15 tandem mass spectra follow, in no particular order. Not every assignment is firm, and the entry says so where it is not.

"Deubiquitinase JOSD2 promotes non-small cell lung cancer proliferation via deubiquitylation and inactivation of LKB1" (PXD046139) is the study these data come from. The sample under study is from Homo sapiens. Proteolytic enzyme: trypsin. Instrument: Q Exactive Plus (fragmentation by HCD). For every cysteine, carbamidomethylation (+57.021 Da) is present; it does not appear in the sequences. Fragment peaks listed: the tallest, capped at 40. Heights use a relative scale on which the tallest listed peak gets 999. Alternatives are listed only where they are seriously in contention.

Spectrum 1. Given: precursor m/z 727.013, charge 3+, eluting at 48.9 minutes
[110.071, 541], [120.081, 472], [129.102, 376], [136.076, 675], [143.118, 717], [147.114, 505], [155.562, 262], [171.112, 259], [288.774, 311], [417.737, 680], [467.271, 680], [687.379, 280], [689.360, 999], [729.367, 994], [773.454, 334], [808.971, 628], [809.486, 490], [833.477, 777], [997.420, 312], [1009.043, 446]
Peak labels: none
Suggested sequence: no peptide assigned

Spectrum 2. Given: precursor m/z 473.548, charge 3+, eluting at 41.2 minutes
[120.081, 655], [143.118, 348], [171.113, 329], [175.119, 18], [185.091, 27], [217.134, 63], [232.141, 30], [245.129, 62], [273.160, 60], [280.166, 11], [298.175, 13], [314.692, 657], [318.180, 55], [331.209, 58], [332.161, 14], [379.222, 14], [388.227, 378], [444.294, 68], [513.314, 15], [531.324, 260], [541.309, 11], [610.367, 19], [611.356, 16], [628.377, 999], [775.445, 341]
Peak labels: none
Suggested sequence: not identified

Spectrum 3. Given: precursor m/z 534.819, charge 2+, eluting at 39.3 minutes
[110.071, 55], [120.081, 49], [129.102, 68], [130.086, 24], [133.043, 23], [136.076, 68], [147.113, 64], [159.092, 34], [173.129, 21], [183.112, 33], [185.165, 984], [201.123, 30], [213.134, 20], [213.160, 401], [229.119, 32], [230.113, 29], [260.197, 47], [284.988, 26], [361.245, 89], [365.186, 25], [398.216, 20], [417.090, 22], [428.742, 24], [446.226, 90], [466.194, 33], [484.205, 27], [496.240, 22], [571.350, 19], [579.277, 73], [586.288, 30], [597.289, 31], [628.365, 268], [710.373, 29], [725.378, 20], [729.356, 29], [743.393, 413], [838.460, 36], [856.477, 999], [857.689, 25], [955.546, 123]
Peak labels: none
Suggested sequence: no confident match

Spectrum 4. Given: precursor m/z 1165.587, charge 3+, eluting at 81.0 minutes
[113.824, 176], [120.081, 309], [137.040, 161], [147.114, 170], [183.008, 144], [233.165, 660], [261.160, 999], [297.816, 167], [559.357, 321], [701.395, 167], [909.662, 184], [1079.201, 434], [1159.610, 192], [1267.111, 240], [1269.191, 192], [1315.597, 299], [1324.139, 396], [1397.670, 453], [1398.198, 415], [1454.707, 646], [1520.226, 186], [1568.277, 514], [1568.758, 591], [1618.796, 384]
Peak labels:
* 120.081 = imm. F
* 147.114 = y1
* 233.165 = a2
* 261.160 = b2
* 701.395 = b7
* 1267.111 = y23++
* 1324.139 = y24++
* 1397.670 = y25++
* 1454.707 = y26++
* 1568.277 = y29++
Suggested sequence: LFVGGLNFNTDEQALEDHFSSFGPISEVVVVK
Match probability: 0.60

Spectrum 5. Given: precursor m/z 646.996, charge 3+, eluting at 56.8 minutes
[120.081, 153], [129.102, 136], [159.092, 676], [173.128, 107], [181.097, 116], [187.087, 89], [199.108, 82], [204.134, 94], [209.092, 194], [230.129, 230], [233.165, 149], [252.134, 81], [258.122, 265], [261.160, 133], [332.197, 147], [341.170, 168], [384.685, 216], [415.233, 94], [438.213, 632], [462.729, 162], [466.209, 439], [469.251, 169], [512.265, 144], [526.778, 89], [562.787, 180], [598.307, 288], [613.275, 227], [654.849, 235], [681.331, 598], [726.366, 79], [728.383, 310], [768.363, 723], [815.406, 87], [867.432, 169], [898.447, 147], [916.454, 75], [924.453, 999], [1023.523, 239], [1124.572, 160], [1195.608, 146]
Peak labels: none
Suggested sequence: unknown

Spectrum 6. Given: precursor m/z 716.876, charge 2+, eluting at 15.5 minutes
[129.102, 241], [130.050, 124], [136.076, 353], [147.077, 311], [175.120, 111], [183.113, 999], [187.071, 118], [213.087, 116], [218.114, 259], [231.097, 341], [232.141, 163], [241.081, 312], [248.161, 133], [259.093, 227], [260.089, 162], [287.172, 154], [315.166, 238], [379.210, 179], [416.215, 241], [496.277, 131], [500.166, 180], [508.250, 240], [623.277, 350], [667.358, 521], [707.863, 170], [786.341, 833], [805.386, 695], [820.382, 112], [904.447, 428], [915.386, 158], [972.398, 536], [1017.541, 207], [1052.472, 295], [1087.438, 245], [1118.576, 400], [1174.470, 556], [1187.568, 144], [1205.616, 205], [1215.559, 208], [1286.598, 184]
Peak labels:
* 129.102 = y1-H2O
* 287.172 = a3
* 315.166 = b3
* 416.215 = b4
* 707.863 = p-H2O++
* 904.447 = y7
* 1017.541 = y8
* 1118.576 = y9
Suggested sequence: KGETLSQEEQRK
Match probability: 0.65

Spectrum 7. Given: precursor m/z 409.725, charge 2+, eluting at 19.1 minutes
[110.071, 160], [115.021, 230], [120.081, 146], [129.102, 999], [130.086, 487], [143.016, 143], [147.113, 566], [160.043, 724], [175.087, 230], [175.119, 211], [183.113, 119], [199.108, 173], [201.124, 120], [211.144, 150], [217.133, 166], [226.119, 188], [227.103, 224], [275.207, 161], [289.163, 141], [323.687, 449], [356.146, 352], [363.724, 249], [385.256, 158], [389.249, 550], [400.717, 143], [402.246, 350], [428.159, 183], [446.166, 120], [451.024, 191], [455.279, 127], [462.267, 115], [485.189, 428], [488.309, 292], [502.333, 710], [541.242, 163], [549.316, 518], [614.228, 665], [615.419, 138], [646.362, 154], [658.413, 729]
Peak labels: none
Suggested sequence: unidentified

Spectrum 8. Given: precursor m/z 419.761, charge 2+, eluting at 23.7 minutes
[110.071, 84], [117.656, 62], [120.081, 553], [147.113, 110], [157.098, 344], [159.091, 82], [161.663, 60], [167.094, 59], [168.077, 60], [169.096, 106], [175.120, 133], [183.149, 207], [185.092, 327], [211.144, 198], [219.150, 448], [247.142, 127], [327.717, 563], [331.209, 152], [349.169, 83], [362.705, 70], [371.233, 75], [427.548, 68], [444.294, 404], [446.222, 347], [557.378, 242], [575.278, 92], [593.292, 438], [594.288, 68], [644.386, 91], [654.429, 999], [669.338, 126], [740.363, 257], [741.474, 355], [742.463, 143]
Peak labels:
* 157.098 = a2
* 175.120 = y1
* 183.149 = int. PL-CO
* 185.092 = b2
* 211.144 = int. PL
* 327.717 = y6++
* 331.209 = y3
* 371.233 = y7++
* 444.294 = y4
* 557.378 = y5
* 654.429 = y6
* 741.474 = y7
Suggested sequence: PSPLLVGR
Match probability: 0.90

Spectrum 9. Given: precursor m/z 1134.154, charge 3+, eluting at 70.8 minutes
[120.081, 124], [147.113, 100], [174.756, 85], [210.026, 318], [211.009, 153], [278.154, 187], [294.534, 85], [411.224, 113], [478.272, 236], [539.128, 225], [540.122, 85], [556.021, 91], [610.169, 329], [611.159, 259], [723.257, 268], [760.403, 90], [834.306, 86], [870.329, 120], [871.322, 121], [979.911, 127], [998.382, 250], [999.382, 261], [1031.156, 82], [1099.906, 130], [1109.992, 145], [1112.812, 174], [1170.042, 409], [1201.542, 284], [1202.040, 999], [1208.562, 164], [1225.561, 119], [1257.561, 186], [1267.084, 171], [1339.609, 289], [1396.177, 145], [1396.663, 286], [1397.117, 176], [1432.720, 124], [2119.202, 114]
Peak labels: none
Suggested sequence: none found

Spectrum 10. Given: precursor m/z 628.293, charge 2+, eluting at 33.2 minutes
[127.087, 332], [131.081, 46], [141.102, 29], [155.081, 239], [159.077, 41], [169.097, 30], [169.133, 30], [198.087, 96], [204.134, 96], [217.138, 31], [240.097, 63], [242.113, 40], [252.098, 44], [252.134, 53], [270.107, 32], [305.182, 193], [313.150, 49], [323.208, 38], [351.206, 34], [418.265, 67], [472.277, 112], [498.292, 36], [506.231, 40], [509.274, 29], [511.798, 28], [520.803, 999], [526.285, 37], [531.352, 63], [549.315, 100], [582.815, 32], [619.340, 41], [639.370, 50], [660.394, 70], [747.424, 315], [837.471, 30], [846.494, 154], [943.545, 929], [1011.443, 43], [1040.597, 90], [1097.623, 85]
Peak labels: none
Suggested sequence: unidentified

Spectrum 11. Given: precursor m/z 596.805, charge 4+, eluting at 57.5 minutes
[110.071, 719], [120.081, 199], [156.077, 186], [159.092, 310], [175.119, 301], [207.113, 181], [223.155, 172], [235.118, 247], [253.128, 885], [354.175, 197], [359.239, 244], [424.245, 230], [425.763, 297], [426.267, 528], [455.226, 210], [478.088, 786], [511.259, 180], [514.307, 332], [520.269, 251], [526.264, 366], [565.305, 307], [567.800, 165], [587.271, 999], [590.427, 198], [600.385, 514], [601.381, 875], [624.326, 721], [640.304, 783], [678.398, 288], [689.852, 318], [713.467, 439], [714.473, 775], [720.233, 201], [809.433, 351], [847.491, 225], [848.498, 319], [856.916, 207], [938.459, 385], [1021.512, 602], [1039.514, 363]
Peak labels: none
Suggested sequence: unassigned

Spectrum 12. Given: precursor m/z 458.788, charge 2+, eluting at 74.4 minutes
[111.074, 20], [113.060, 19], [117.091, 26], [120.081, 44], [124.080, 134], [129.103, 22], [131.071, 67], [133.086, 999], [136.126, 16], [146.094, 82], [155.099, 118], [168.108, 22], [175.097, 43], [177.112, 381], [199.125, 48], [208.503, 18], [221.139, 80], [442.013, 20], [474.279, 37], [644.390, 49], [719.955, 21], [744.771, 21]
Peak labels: none
Suggested sequence: not identified

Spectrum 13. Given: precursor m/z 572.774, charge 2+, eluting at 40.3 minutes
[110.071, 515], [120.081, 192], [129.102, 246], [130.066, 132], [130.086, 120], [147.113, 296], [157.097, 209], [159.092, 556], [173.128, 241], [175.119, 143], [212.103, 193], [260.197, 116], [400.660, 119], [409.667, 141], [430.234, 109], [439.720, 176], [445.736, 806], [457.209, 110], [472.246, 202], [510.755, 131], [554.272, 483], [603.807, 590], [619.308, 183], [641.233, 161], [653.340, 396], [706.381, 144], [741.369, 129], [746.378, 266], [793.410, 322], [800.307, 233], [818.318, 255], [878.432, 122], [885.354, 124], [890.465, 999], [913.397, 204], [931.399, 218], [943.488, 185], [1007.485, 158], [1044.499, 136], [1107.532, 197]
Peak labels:
* 110.071 = imm. H
* 120.081 = imm. F
* 129.102 = y1-H2O
* 130.086 = y1-NH3
* 147.113 = y1
* 159.092 = imm. W
* 260.197 = y2
* 641.233 = b5
* 885.354 = b7
* 1007.485 = y8
Suggested sequence: HDDSWPFLK
Match probability: 0.75

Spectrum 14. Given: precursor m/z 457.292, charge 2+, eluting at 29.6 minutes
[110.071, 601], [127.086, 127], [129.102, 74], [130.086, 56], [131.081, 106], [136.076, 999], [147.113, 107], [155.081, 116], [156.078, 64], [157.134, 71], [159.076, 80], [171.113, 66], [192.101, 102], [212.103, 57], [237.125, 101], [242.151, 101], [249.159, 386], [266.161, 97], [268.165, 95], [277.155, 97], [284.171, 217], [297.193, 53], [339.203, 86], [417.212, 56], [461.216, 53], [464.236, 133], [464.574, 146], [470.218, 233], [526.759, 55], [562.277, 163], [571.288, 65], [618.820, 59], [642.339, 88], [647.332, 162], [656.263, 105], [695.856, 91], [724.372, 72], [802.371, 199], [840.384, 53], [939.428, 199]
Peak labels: none
Suggested sequence: unknown

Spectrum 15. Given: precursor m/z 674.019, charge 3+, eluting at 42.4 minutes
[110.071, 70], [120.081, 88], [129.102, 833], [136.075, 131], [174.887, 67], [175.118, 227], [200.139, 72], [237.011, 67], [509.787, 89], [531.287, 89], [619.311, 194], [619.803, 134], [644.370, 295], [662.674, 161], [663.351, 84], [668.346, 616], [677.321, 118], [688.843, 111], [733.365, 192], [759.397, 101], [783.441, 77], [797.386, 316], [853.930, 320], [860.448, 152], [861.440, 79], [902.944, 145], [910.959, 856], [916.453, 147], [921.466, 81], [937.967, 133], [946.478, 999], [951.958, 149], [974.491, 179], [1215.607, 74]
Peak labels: none
Suggested sequence: unknown